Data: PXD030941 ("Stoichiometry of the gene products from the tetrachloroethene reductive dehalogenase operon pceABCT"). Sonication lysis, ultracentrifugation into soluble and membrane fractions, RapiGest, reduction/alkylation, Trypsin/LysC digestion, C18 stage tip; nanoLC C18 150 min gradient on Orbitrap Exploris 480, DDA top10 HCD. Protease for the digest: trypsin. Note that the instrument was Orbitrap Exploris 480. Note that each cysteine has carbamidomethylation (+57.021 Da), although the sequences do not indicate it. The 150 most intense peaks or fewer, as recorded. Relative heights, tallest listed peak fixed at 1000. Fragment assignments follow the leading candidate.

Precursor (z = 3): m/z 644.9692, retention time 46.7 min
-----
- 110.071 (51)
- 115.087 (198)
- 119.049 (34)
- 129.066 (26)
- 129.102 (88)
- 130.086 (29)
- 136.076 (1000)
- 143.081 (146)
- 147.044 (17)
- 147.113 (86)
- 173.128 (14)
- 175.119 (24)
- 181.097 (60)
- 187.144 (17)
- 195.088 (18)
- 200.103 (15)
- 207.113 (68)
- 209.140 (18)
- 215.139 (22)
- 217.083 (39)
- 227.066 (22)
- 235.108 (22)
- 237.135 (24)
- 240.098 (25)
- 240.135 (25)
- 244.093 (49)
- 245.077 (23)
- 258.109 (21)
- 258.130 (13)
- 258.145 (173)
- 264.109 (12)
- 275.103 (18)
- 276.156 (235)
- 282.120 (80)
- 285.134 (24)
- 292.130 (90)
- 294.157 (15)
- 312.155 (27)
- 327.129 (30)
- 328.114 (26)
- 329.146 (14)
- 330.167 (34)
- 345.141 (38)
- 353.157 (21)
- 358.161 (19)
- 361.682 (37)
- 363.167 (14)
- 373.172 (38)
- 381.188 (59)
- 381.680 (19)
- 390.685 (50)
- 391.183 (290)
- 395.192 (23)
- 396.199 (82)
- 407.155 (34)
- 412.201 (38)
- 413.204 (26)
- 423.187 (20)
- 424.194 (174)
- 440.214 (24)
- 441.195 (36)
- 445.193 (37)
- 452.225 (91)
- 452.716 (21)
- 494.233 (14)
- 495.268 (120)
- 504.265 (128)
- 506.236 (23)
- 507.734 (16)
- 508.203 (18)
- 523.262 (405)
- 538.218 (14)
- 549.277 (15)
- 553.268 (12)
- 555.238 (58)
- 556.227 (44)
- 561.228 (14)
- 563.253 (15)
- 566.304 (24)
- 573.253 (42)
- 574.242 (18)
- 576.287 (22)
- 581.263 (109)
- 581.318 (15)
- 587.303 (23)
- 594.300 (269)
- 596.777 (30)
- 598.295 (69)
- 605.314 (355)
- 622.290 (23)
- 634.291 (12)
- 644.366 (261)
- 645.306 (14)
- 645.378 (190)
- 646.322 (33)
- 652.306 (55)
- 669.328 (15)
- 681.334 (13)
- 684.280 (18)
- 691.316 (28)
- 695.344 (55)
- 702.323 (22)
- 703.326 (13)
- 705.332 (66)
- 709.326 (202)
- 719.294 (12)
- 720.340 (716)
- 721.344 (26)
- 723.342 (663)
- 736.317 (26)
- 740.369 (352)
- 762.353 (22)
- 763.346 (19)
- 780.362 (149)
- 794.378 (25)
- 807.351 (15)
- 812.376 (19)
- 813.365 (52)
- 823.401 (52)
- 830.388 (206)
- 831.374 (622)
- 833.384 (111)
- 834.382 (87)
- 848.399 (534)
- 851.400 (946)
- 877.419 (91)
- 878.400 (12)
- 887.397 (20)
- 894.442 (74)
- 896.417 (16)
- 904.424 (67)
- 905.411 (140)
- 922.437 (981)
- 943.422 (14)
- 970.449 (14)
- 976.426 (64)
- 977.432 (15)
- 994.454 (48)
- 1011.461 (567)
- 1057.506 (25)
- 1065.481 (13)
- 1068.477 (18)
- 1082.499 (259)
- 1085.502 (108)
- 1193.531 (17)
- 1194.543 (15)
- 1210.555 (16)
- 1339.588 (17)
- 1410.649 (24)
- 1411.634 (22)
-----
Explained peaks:
y1: 147.113
y2: 276.156
y3: 391.183
y4: 504.265
y5: 605.314
y6: 720.340
y7: 848.399
y8: 1011.461
y8(2+): 506.236
y9: 1082.499
y10: 1210.555
y12: 1410.649
b2: 143.081
b5: 424.194
b6: 523.262
b7: 594.300
b8: 723.342
b9: 851.400
b10: 922.437
b11: 1085.502
y1-H2O: 129.102
y1-NH3: 130.086
y2-H2O: 258.145
y3-H2O: 373.172
y5-H2O: 587.303
y5-H2O(2+): 294.157
y6-H2O: 702.323
y7-H2O: 830.388
y7-NH3: 831.374
y9-NH3: 1065.481
y10-NH3: 1193.531
y10-H2O(2+): 596.777
y16-NH3(2+): 887.397
b7-H2O: 576.287
b8-H2O: 705.332
b9-H2O: 833.384
b10-H2O: 904.424
b10-NH3: 905.411
b10-H2O(2+): 452.716
b11-NH3: 1068.477
b14-H2O: 1411.634
b15-NH3(2+): 763.346
a2: 115.087
a5: 396.199
a6: 495.268
a7: 566.304
a8: 695.344
a9: 823.401
a10: 894.442
a11: 1057.506
int(TL-CO): 187.144
int(GH): 195.088
int(QA): 200.103
int(AY-CO): 207.113
int(HV-CO): 209.140
int(TL): 215.139
int(DT): 217.083
int(DE-H2O): 227.066
int(AY): 235.108
int(HV): 237.135
int(EQ-H2O): 240.098
int(QD): 244.093
int(DE): 245.077
int(EQ): 258.109
int(SGH-H2O): 264.109
int(SGH): 282.120
int(YQ): 292.130
int(DTL-H2O): 312.155
int(QDT-H2O): 327.129
int(AEQ): 329.146
int(DTL): 330.167
int(QDT): 345.141
int(ASGH): 353.157
int(LDE): 358.161
int(QAY): 363.167
int(SGHV): 381.188
int(YQD): 407.155
int(DTLD): 445.193
int(YQDT): 508.203
imm. H: 110.071
imm. Y: 136.076
y6-H2O iso1: 703.326
y6 iso1: 721.344
b9-H2O iso1: 834.382
y10-NH3 iso1: 1194.543
ID: AASGHVAEQAYQDTLDEK
Probability: 99%
PTMs: none
Monoisotopic mass: 1931.8861 Da
Mass error: -0.2 ppm
Bonds covered: 14 of 17
Order not fixed by the main ion series: S3-H5